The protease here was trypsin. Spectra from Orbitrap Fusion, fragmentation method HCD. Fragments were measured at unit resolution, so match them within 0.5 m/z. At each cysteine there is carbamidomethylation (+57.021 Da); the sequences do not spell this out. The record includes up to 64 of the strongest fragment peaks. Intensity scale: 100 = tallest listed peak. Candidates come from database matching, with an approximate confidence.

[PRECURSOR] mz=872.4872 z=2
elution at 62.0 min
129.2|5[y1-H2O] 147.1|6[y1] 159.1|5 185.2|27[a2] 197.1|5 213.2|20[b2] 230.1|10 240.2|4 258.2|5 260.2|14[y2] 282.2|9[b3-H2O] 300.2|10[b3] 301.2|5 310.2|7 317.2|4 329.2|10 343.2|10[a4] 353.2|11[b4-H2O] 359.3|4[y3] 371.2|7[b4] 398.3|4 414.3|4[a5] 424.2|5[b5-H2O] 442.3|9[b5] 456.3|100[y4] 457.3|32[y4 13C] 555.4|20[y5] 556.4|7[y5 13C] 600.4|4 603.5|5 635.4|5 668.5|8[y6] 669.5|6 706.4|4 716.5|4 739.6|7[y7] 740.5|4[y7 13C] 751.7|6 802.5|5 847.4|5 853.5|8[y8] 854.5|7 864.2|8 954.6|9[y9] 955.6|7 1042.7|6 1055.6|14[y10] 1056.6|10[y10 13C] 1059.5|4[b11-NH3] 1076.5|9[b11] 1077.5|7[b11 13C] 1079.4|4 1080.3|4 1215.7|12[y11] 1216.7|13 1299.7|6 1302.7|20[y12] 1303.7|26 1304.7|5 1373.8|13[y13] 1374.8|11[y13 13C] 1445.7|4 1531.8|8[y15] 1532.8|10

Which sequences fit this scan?
IVSAASCTTNAIVPVLK [0.99]

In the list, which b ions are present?
b2, b3, b4, b5 and b11.

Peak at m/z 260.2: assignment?
What appears at m/z 260.2 is y2, namely the last 2 residues (LK), charge 1+.

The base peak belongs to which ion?
m/z: 456.3 | Ion: y4 | Description: the last 4 residues (PVLK), charge 1+

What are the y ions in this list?
y1, y2, y3, y4, y5, y6, y7, y8, y9, y10, y11, y12, y13 and y15.